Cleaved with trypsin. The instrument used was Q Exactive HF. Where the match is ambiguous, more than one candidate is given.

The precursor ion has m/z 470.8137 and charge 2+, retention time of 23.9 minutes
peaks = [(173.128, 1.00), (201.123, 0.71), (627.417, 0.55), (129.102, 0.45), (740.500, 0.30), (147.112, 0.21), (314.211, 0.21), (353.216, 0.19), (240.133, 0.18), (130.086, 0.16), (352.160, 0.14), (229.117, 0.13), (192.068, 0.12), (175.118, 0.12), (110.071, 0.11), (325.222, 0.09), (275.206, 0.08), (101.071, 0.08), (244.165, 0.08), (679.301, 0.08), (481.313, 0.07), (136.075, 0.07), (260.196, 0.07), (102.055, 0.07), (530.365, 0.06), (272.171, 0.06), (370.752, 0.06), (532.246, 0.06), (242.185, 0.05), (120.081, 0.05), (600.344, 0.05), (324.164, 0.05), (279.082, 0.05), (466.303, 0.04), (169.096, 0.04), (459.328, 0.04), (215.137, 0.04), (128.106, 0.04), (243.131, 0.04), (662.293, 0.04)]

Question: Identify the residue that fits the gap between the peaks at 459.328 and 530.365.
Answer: Spacing 71.037 -> alanine (A), residue mass 71.037.

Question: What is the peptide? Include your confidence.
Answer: TVLPAALKK (99%)

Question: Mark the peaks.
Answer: a2 = 173.128, b2 = 201.123, y6 = 627.417, y1-H2O = 129.102, y7 = 740.500, y1 = 147.112, int(LPAA) = 353.216, int(PAA) = 240.133, y1-NH3 = 130.086, y2 = 275.206, int(PAALK) = 481.313, y5 = 530.365, y7(2+) = 370.752, int(LK) = 242.185, int(PA) = 169.096, y4 = 459.328

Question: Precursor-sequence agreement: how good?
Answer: Error in ppm: +1.2 (calculated m/z 470.8131).

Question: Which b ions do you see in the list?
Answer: b2.